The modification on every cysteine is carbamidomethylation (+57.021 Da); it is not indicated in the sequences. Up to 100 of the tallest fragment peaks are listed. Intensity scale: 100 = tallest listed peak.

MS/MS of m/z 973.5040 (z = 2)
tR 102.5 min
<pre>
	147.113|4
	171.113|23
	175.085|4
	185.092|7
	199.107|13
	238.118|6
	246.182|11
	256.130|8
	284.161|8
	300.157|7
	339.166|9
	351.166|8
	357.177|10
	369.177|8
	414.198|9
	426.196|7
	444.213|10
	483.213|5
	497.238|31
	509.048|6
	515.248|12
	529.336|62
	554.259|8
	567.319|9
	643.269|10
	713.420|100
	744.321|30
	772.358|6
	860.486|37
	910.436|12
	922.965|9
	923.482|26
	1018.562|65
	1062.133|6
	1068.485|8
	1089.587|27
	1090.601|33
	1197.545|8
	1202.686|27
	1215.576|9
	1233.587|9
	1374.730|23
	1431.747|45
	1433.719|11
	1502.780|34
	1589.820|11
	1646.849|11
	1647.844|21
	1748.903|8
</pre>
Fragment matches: 147.113 y1 +K, 246.182 y2 +V, 529.336 y5 +PSV, 713.420 y7 +PS, 860.486 y8 +F, 1018.562 y10 +GT, 1089.587 y11 +A, 1202.686 y12 +L, 1374.730 y14 +GD, 1431.747 y15 +G, 1502.780 y16 +A, 1589.820 y17 +S, 1646.849 y18 +G, 922.965 y20++ +PT, 199.107 b2 +TP, 300.157 b3 +T, 357.177 b4 +G, 444.213 b5 +S, 515.248 b6 +A, 744.321 b9 +GGD, 1233.587 b14, 339.166 b4-H2O, 426.196 b5-H2O, 497.238 b6-H2O, 554.259 b7-H2O, 910.436 b11-H2O, 1068.485 b13-H2O, 1215.576 b14-H2O, 171.113 a2, 185.092 internal-PS, 238.118 internal-PTG-H2O, 256.130 internal-PTG, 284.161 internal-PSV, 369.177 internal-PSPS, 414.198 internal-PTGSA, 567.319 internal-PSPSVV, 1647.844 y18 M+1
Likeliest peptide: TPTGSAGGDLAGTFPSPSVVK [90%]
Chemical formula: C85H136N22O30 | Theoretical neutral mass: 1944.9793 Da | Intensity explained: 85% | Bond coverage: 15 of 20 | Source protein: Cell wall surface anchor family protein (Bd1712, Q6MMC4) | Protein positions: 250-270 | Order not shown by the fragments: G8-D9, G12-T13, P15-S16, P17-V19

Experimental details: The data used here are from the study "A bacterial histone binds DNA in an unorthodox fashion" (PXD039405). Sample details: organism: Bdellovibrio bacteriovorus; material: cells; extract: whole cell extract; method: Q Exactive, HCD, 120 min gradient. Peptides were generated by digestion with trypsin. Tandem mass spectra were obtained by HCD.